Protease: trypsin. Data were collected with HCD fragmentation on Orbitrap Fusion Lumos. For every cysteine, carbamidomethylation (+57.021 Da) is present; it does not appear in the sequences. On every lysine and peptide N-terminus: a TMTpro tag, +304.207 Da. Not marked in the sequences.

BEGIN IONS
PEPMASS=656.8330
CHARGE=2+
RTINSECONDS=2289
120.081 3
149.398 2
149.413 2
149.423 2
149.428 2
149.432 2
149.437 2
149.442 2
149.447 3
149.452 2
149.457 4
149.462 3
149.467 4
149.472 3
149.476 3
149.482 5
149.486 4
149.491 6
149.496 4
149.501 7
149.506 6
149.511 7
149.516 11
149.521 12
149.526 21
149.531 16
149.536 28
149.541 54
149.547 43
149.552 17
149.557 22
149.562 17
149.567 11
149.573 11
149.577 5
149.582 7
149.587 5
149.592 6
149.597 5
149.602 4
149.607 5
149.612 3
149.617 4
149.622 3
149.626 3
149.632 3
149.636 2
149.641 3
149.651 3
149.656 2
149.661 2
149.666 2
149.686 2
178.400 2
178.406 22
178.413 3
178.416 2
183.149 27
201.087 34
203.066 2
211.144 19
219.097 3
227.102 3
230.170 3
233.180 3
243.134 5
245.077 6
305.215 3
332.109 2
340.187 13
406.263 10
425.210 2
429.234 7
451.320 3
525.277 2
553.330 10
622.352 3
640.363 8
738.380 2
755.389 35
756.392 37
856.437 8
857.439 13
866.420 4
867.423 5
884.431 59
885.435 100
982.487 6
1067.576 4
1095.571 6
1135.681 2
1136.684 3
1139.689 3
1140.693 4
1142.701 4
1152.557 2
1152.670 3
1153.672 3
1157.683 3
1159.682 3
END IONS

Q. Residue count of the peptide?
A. The peptide has 9 residues.

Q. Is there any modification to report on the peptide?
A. No reportable modification.

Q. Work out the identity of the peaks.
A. y2 (219.097), y4 (429.234), b1 (406.263), b2 (553.330), b3 (640.363), b4 (755.389), b5 (884.431), y2-H2O (201.087), b3-H2O (622.352), b5-H2O (866.420), a5 (856.437), imm. F (120.081), tag ion (305.215)

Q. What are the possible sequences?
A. TFSDEPLEA (confidence 0.98)

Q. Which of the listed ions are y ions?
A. y2 and y4.